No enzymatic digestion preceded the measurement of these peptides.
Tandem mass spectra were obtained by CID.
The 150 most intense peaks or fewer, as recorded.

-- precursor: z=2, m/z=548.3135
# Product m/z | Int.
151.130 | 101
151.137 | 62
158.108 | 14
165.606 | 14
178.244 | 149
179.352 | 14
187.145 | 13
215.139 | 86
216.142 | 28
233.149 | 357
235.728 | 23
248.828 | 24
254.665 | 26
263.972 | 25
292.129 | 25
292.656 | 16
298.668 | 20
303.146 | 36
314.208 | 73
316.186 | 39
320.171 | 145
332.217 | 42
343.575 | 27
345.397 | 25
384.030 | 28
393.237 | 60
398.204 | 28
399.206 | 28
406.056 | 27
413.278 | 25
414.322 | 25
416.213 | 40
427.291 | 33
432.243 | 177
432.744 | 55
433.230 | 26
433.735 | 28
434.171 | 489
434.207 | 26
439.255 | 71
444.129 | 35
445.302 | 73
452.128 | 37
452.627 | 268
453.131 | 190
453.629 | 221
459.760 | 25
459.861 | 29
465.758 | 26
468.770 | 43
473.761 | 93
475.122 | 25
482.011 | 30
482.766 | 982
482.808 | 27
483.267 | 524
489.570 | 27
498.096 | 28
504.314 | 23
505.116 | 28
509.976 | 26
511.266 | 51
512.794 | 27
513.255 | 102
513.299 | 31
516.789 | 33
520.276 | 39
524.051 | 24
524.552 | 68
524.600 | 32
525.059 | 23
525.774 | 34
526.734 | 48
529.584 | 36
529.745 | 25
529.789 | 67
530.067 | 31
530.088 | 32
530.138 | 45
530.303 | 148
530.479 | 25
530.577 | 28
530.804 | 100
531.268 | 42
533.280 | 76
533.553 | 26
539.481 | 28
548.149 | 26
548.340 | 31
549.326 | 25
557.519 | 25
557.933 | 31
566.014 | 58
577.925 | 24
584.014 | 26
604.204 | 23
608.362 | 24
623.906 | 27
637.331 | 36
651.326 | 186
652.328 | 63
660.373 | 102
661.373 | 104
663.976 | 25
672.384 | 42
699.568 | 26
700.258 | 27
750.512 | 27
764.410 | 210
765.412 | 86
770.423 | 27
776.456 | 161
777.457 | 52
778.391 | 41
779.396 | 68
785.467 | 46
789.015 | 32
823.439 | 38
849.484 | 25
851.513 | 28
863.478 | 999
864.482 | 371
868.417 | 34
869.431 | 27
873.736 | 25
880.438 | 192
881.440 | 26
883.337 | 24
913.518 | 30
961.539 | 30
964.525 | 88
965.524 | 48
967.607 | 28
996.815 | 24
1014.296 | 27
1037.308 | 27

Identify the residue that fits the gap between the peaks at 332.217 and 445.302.
Between the peaks lies a gap of 113.085, matching leucine or isoleucine (L/I), for which the residue mass is 113.084.

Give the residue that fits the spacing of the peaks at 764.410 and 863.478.
Subtraction gives 99.068, which matches the residue mass of valine (V) (99.068).

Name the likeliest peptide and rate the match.
#1 YRPAYLVTL (very high, 99%)

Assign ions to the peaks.
863.478 b7 | 482.766 b8²⁺ | 483.267 b8²⁺ iso1 | 864.482 b7 iso1 | 233.149 y2 | 764.410 b6 | 651.326 b5 | 432.243 b7²⁺ | 776.456 y7 | 320.171 b2 | 473.761 b8-H2O²⁺ | 964.525 b8 | 215.139 y2-H2O | 765.412 b6 iso1 | 445.302 y4 | 314.208 y3-H2O | 652.328 b5 iso1 | 432.744 b7²⁺ iso1 | 777.457 y7 iso1 | 965.524 b8 iso1 | 332.217 y3 | 303.146 b2-NH3 | 427.291 y4-H2O | 216.142 y2-H2O iso1 | 608.362 y5

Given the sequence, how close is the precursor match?
The mass error is 0.0 ppm, as the calculated m/z is 548.3135.

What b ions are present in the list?
b2, b5, b6, b7 and b8.